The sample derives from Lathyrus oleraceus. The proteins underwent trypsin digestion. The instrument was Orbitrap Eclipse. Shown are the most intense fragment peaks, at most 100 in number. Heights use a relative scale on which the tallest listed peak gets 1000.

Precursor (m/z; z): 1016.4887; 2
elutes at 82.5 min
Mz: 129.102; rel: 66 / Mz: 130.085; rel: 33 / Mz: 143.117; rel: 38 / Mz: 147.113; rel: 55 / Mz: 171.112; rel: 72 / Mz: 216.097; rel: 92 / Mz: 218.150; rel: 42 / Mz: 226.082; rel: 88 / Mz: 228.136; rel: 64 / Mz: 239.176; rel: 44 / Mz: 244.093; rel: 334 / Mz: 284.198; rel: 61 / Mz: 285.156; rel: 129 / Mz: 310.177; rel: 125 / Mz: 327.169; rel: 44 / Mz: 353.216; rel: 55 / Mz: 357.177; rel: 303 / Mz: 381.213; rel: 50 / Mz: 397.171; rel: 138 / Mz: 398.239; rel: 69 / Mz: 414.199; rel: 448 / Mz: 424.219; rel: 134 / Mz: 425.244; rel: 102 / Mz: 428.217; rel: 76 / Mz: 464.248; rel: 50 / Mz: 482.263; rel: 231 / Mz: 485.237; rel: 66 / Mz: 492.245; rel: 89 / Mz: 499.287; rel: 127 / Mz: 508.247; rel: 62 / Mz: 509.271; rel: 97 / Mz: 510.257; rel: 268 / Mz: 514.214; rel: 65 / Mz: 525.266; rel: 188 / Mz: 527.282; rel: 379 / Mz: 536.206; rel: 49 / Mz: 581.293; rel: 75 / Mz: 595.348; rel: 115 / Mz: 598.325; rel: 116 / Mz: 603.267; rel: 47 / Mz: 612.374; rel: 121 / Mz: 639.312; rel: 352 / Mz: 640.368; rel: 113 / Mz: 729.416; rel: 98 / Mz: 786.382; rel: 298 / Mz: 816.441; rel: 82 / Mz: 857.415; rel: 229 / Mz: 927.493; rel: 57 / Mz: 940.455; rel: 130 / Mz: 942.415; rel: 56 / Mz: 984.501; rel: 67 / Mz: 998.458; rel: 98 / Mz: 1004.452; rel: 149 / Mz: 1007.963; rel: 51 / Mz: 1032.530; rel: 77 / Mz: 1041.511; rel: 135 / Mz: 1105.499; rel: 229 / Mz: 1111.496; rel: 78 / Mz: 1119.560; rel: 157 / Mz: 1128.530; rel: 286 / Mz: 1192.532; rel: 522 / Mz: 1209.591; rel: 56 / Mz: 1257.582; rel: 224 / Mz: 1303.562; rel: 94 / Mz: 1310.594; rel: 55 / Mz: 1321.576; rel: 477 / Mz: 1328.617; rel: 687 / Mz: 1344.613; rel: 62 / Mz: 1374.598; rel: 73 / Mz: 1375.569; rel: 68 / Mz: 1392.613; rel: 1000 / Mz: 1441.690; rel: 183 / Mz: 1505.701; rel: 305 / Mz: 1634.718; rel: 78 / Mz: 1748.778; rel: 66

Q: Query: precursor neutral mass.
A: A neutral mass of 2030.963 Da follows from (m/z − 1.00728) × 2.

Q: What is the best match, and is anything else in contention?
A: IGINEIAESTM[Oxidation]AFNTNYK (secure, 99%)

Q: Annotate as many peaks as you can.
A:
- y_1-18, 129.102
- y_1-17, 130.085
- a_2, 143.117
- y_1, 147.113
- b_2, 171.112
- int NT, 216.097
- int NE-18, 226.082
- int IN, 228.136
- int NE, 244.093
- b_3, 284.198
- int GIN, 285.156
- y_2, 310.177
- int INE, 357.177
- b_4-17, 381.213
- b_4, 398.239
- int GINE, 414.199
- y_3, 424.219
- int NEIA, 428.217
- a_5, 499.287
- y_4-17, 508.247
- b_5-18, 509.271
- b_5-17, 510.257
- y_4, 525.266
- b_5, 527.282
- a_6, 612.374
- y_5, 639.312
- b_6, 640.368
- y_6, 786.382
- y_7, 857.415
- y_8-64, 940.455
- y_8, 1004.452
- p-17^2+, 1007.963
- y_9, 1105.499
- y_10-64, 1128.530
- y_10, 1192.532
- y_11-64, 1257.582
- y_11-18, 1303.562
- y_11, 1321.576
- y_12-64, 1328.617
- y_12-18, 1374.598
- y_12-17, 1375.569
- y_12, 1392.613
- y_13-64, 1441.690
- y_13, 1505.701
- y_14, 1634.718
- y_15, 1748.778

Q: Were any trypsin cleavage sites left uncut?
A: The peptide contains none.